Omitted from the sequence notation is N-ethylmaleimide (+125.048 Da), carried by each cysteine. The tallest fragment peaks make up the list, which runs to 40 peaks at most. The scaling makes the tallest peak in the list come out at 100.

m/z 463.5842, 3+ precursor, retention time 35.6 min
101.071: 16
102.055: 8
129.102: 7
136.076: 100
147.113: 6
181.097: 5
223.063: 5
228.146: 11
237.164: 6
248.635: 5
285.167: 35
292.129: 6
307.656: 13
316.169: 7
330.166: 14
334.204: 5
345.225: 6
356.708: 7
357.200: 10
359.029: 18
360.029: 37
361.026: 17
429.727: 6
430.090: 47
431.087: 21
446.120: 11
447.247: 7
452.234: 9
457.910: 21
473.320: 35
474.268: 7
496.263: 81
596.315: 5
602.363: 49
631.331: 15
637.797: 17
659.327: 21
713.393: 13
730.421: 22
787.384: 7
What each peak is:
136.076	imm Y
496.263	b_5+
602.363	y_5+
285.167	b_3+
473.320	y_4+
730.421	y_6+
457.910	precursor-NH3+++
659.327	b_6+
101.071	imm Q
631.331	a_6+
330.166	b_6++
713.393	y_6-NH3+
228.146	b_2+
357.200	y_6-NH3++
102.055	imm E
129.102	y_1-H2O+
447.247	y_7++
787.384	b_7+
356.708	y_6-H2O++
292.129	int YQ
147.113	y_1+
237.164	y_4++
248.635	b_5++
Hits:
* RAGPNYQEGLRK | very strong, 99%
Elemental formula: C59H97N21O18 | Mass error: -0.9 ppm | Intensity explained: 68% | Cleavages seen: 7 of 11 | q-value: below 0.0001 | Neutral mass: 1387.731 Da

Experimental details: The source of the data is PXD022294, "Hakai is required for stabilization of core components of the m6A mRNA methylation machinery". The specimen is from Drosophila melanogaster. Experimental condition: strain: S2R+; material: cells; genotype: control knockdown (lacZ dsRNA). Proteolysis: trypsin. Setup: Q Exactive Plus, HCD.